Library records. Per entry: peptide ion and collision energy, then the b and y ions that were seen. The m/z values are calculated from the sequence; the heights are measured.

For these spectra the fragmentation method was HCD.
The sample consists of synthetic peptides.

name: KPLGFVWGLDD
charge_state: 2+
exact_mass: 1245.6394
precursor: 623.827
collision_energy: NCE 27
mz: [134.045, 226.155, 249.072, 339.239, 362.156, 419.177, 443.253, 499.795, 543.329, 557.308, 605.257, 642.397, 704.325, 828.477, 885.498, 998.582, 1021.499, 1113.609]
height: [360, 360, 999, 50, 120, 140, 80, 80, 250, 779, 340, 500, 150, 380, 350, 380, 80, 80]
annotation: ["y1+", "b2+", "y2+", "b3+", "y3+", "y4+", "b8++", "b9++", "b5+", "b10++", "y5+", "b6+", "y6+", "b7+", "b8+", "b9+", "y9+", "b10+"]

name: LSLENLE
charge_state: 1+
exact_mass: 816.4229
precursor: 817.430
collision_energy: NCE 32
mz: [148.060, 201.123, 261.145, 314.207, 375.187, 443.250, 504.230, 557.293, 670.377]
height: [95, 999, 491, 238, 238, 555, 190, 904, 444]
annotation: ["y1+", "b2+", "y2+", "b3+", "y3+", "b4+", "y4+", "b5+", "b6+"]

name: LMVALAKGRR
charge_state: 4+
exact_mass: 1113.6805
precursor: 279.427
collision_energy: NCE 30
mz: [175.119, 194.624, 245.132, 258.672, 294.190, 344.200, 350.732, 386.251, 388.242, 415.237, 435.785, 516.336, 587.374, 700.458]
height: [699, 20, 90, 140, 460, 20, 420, 999, 110, 20, 380, 80, 130, 30]
annotation: ["y1+", "y3++", "b2+", "y4++", "y5++", "b3+", "y6++", "y7++", "y3+", "b4+", "y8++", "y4+", "y5+", "y6+"]

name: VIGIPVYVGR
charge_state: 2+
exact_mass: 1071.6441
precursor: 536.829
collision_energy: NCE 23
mz: [213.160, 270.181, 345.700, 383.265, 487.295, 690.393, 860.499]
height: [130, 230, 50, 230, 10, 999, 290]
annotation: ["b2+", "b3+", "y6++", "b4+", "y9++", "y6+", "y8+"]

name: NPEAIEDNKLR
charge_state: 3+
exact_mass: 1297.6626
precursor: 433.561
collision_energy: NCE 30
mz: [175.119, 208.653, 212.103, 265.674, 288.203, 323.188, 341.146, 387.709, 412.183, 416.298, 444.251, 479.769, 525.267, 530.341, 544.291, 592.817, 645.368, 774.410, 887.495, 958.532, 1087.574]
height: [272, 30, 81, 999, 545, 202, 61, 525, 30, 282, 535, 454, 20, 232, 252, 172, 363, 575, 161, 101, 61]
annotation: ["y1+", "y3++", "b2+", "y4++", "y2+", "y5++", "b3+", "y6++", "b4+", "y3+", "y7++", "y8++", "b5+", "y4+", "y9++", "y10++", "y5+", "y6+", "y7+", "y8+", "y9+"]

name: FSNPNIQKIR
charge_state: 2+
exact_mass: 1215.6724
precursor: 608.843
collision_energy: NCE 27
mz: [175.119, 235.108, 288.203, 349.151, 386.245, 416.298, 434.772, 446.203, 491.793, 535.309, 544.357, 560.246, 657.441, 673.330, 771.484, 801.389, 868.536, 929.484, 982.579, 1042.568, 1069.611]
height: [120, 140, 80, 110, 30, 70, 819, 10, 679, 350, 160, 20, 100, 30, 90, 10, 999, 10, 140, 40, 40]
annotation: ["y1+", "b2+", "y2+", "b3+", "y6++", "y3+", "y7++", "b4+", "y8++", "y9++", "y4+", "b5+", "y5+", "b6+", "y6+", "b7+", "y7+", "b8+", "y8+", "b9+", "y9+"]

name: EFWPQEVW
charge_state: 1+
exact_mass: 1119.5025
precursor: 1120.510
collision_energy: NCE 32
mz: [205.097, 277.118, 304.166, 433.208, 463.198, 560.250, 658.320, 688.309, 817.352, 844.399, 916.420]
height: [280, 190, 60, 50, 130, 120, 999, 60, 100, 200, 50]
annotation: ["y1+", "b2+", "y2+", "y3+", "b3+", "b4+", "y5+", "b5+", "b6+", "y6+", "b7+"]